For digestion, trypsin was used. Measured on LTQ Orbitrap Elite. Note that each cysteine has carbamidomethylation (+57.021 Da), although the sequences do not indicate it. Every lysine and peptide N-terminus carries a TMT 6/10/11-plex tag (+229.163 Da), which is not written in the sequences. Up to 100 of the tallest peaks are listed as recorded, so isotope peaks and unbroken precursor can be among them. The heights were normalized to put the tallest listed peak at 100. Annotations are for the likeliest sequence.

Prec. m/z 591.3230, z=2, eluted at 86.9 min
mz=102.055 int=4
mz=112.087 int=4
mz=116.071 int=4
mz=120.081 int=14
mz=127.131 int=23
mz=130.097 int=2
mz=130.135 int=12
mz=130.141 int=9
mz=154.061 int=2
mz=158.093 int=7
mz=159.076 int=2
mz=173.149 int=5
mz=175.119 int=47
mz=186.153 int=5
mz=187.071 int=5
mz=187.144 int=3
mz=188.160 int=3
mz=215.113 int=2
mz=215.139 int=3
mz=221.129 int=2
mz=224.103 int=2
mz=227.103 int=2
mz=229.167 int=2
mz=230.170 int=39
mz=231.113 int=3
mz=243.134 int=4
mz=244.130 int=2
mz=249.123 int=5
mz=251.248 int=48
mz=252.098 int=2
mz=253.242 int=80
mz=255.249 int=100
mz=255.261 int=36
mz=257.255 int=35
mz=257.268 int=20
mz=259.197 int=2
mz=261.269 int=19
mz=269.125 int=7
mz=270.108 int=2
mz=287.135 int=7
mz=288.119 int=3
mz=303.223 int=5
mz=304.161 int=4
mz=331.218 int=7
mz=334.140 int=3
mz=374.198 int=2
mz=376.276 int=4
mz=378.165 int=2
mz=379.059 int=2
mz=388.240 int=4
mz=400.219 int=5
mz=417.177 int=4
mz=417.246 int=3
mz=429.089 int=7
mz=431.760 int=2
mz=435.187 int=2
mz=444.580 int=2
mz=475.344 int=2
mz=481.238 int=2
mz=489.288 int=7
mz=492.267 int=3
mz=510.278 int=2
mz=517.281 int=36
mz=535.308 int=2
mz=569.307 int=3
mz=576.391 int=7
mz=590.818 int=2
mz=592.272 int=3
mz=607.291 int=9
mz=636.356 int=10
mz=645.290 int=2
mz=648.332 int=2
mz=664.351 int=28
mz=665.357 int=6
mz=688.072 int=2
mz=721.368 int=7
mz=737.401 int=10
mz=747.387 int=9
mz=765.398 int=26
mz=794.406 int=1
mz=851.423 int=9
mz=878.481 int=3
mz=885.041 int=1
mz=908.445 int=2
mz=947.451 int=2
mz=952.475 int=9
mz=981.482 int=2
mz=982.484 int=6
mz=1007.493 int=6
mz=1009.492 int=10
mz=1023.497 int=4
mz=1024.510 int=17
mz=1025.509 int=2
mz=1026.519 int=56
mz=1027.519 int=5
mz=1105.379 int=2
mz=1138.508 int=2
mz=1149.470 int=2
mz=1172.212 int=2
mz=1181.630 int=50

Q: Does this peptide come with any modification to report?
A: Nope.

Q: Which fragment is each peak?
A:
mz,ion
175.119,y1 +R
304.161,y2 +E
417.246,y3 +L
794.406,y6 +EFT
851.423,y7 +G
331.218,b1 +T
388.240,b2 +G
517.281,b3 +E
664.351,b4 +F
765.398,b5 +T
878.481,b6 +L
158.093,y1-NH3
287.135,y2-NH3
400.219,y3-NH3
648.332,y5-NH3
747.387,b5-H2O
303.223,a1
489.288,a3
636.356,a4
737.401,a5
1181.630,precursor
334.140,GEF internal
378.165,EFT internal
435.187,GEFT internal
102.055,imm. E
112.087,imm. R-NH3
120.081,imm. F
230.170,whole tag
127.131,tag reporter
130.135,tag reporter
130.141,tag reporter
665.357,b4 isotope

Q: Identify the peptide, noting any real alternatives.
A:
1) TGEFTLER	99%

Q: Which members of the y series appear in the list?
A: y1, y2, y3, y6 and y7.

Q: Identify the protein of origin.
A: Sarcosine dehydrogenase, mitochondrial (A0A3Q2E2A2), residues 888 to 895; the same sequence is also encoded elsewhere (other genes: 1).

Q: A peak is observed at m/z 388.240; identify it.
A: Identity of m/z 388.240: b2 - the first 2 residues (TG), charge 1+.